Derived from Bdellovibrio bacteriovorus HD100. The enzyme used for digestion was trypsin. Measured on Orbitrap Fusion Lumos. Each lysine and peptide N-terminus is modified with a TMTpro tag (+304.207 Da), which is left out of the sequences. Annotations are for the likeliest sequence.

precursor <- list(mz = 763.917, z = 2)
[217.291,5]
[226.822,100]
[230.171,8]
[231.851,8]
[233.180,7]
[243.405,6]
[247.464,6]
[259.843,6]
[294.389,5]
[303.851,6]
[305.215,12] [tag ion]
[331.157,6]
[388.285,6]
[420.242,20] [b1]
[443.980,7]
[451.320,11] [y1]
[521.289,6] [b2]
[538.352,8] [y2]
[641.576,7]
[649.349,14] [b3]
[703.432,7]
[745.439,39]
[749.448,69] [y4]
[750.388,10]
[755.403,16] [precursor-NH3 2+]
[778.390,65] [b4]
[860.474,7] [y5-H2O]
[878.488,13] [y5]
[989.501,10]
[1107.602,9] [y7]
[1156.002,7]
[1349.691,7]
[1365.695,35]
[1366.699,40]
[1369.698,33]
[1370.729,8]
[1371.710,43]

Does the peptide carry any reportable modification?
No, none.

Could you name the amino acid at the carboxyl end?
The residue is lysine (K).

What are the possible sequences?
DTQEPNSK, probability 99%

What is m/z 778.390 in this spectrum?
Peak m/z 778.390 -> b4: the first 4 residues (DTQE), charge 1+.